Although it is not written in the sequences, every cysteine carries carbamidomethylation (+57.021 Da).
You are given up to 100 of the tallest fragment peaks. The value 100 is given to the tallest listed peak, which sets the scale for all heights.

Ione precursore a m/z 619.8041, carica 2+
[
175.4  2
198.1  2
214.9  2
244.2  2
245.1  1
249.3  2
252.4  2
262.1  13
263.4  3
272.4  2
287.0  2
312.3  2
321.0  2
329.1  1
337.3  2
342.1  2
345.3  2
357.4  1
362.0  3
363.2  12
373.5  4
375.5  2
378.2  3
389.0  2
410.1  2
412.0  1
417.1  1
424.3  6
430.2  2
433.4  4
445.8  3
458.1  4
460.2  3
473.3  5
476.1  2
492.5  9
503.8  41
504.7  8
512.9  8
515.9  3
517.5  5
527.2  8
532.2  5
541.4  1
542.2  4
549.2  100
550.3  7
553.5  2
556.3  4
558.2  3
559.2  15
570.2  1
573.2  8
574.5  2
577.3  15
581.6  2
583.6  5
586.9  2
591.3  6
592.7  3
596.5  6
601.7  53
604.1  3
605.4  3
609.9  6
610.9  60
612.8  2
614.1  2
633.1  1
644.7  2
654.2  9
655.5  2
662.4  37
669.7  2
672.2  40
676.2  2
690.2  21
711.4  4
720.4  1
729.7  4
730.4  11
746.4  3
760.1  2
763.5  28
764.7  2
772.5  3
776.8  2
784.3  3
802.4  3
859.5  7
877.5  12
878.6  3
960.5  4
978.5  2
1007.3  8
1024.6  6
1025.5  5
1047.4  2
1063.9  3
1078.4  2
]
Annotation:
m/z 262.1: y2
m/z 363.2: y3
m/z 492.5: y4
m/z 549.2: y5
m/z 662.4: y6
m/z 763.5: y7
m/z 877.5: y8
m/z 1024.6: y9
m/z 362.0: b3
m/z 476.1: b4
m/z 577.3: b5
m/z 690.2: b6
m/z 746.4: y7-NH3
m/z 503.8: y9-H2O²⁺
m/z 458.1: b4-H2O
m/z 559.2: b5-H2O
m/z 672.2: b6-H2O
m/z 730.4: b7-NH3
m/z 960.5: b9-NH3
m/z 1047.4: b10-NH3
m/z 610.9: p-H2O²⁺
m/z 550.3: y5 isotope
m/z 764.7: y7 isotope
m/z 878.6: y8 isotope
Proposed sequence: VDFNTIGETSR - firm
Formula: C52H83N15O20
Calculated monoisotopic mass: 1237.5939 Da
Backbone bonds with an ion: 8 of 10
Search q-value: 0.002
Source protein: Major ampullate spidroin 3B variant 1 (MaSp3B1, A0A8X6QY90)
Location: 1149-1159
Cleavage: one end was not made by the enzyme
Stretches of unproven order: V1-D2, S10-R11

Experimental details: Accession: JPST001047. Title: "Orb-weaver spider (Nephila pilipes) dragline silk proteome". Sample origin: Nephila pilipes. Digestion enzyme: trypsin. What were the spectra measured on? LTQ Orbitrap. Expect fragment mass errors of up to 0.5 m/z.